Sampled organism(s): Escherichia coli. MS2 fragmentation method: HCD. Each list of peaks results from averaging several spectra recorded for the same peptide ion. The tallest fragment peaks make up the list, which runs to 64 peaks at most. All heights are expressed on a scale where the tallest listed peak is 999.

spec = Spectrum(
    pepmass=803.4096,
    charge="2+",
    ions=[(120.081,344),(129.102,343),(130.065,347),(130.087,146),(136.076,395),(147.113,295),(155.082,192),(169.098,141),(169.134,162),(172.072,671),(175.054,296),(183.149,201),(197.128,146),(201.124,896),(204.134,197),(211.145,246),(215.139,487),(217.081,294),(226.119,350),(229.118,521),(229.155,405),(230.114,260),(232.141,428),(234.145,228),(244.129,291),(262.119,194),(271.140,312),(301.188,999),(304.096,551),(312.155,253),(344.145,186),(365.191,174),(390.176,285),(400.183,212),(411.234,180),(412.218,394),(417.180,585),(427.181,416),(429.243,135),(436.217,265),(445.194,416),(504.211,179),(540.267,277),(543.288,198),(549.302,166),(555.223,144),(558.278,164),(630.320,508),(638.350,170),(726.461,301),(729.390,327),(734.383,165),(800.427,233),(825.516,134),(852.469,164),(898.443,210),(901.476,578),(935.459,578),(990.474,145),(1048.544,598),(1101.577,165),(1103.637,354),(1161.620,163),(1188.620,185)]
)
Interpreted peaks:
- 147.113: y(1)
- 436.217: y(3)
- 549.302: y(4)
- 734.383: y(6)
- 935.459: y(8)
- 1048.544: y(9)
- 1161.620: y(10)
- 229.118: b(2)
- 344.145: b(3)
- 445.194: b(4)
- 558.278: b(5)
- 129.102: y(1)-H2O
- 130.087: y(1)-NH3
- 427.181: b(4)-H2O
- 540.267: b(5)-H2O
- 201.124: a(2)
Suggested sequence: DIDTLISNNALWS[Oxidation]K [0.99]
Mods: oxidation on S13; Chemical formula: C70H112N18O25; Explained intensity: 28%; Species: Escherichia coli; Residues the ladder does not order: D1-I2, S7-N8, N9-A10, W12-S13